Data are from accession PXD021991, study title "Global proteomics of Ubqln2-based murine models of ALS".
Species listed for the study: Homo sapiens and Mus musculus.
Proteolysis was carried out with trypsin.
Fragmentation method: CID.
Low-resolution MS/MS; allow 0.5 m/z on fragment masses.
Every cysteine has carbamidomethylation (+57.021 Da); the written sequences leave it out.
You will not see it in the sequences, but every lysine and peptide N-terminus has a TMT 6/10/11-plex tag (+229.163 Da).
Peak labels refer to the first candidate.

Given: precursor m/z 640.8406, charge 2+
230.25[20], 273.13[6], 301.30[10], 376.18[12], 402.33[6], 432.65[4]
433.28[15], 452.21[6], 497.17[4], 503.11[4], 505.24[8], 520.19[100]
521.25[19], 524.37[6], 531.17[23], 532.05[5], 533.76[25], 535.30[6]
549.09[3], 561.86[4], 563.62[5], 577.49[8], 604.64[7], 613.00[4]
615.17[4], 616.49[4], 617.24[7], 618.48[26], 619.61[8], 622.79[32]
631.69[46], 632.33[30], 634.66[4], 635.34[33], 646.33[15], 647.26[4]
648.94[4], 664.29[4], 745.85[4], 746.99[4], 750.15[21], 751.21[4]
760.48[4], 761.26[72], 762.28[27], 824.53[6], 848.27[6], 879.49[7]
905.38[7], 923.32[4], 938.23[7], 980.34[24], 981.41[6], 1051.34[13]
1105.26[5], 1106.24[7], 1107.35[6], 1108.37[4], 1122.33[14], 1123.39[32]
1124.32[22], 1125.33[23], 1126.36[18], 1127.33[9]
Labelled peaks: [(273.13, "a1"), (301.30, "b1"), (376.18, "y1"), (402.33, "b2"), (433.28, "y2"), (520.19, "y3"), (521.25, "y3 13C"), (531.17, "b3"), (532.05, "b3 13C"), (617.24, "y4-H2O"), (631.69, "precursor-H2O 2+"), (635.34, "y4"), (646.33, "b4"), (647.26, "b4 13C"), (750.15, "y5"), (751.21, "y5 13C"), (761.26, "b5"), (762.28, "b5 13C"), (848.27, "b6"), (879.49, "y6"), (905.38, "b7"), (980.34, "y7"), (981.41, "y7 13C")]
Candidates:
1. ATEDDSGK (99%)
Mods: only the fixed ones; Chemical formula: C47[13C]8H91N11[15N]2O21; Calculated monoisotopic mass: 1279.6662 Da; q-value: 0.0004; Precursor neutral mass: 1279.667 Da; Order taken from the database: none